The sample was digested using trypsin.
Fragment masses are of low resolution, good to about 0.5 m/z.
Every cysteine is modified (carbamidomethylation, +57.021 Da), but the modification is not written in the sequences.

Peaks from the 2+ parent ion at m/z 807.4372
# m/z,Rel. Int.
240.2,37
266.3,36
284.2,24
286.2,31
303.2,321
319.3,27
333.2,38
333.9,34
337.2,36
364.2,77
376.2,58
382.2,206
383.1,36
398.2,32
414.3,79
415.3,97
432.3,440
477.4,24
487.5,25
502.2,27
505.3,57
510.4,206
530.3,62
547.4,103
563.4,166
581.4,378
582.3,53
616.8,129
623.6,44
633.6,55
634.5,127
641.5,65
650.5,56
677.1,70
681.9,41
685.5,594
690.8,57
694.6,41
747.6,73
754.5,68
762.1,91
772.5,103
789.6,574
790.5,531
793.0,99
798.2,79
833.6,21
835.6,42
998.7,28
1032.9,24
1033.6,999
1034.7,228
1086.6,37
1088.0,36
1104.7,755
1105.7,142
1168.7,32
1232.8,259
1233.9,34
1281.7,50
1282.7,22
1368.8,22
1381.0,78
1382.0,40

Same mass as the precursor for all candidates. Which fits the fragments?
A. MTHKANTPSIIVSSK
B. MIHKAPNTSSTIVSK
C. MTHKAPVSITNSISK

Best fit: B

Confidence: secure
Matched peaks: y10 at 1033.6 | y11 at 1104.7 | y13^2 at 685.5 | b5 at 581.4 | y12 at 1232.8 | y10 M+1 at 1034.7 | b3 at 382.2 | b4 at 510.4 | b5-H2O at 563.4 | y11 M+1 at 1105.7 | y12^2 at 616.8 | y6 at 634.5 | y5 at 547.4 | b13 at 1381.0 | b3-H2O at 364.2 | y5-NH3 at 530.3 | a6 at 650.5 | b5 M+1 at 582.3 | b12 at 1281.7 | b13 M+1 at 1382.0 | y3 at 333.2 | y11-H2O at 1086.6 | b3 M+1 at 383.1 | y12 M+1 at 1233.9 | b11 at 1168.7 | b12 M+1 at 1282.7